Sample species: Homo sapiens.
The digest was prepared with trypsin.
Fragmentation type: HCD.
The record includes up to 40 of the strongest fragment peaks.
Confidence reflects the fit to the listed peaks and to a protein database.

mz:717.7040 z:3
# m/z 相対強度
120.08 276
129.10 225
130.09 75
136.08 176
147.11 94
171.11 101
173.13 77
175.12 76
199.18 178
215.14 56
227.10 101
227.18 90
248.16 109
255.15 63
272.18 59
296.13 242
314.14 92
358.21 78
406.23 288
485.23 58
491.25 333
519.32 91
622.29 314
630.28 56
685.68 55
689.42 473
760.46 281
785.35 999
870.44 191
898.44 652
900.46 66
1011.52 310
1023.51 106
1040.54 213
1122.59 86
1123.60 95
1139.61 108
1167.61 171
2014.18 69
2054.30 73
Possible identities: {"VANAESLNAIGVLIYMDQTK as its M+1 isotope": "90%"}
Modified residues: none; Theoretical neutral mass: 2149.1089 Da; Intensity explained: 64%; Bond coverage: 12 of 19; Protein match: Transferrin receptor protein 1 (TFRC, P02786); Protein's organism: Homo sapiens; Neutral mass: 2150.090 Da (M+1 peak); Residues whose order the peaks leave open: V1-A2, N3-E5, S6-A9, D17-Q18
Fragment annotation: [(129.10, "y1-H2O"), (130.09, "y1-NH3"), (136.08, "Imm-Y"), (147.11, "y1"), (171.11, "b2"), (199.18, "int. LI-CO"), (227.18, "int. LI"), (248.16, "y2"), (358.21, "y3-H2O"), (485.23, "b5"), (491.25, "y4"), (622.29, "y5"), (785.35, "y6"), (870.44, "b9"), (898.44, "y7"), (1011.52, "y8"), (1023.51, "b11-NH3"), (1040.54, "b11"), (1122.59, "b12-NH3"), (1139.61, "b12"), (1167.61, "y10")]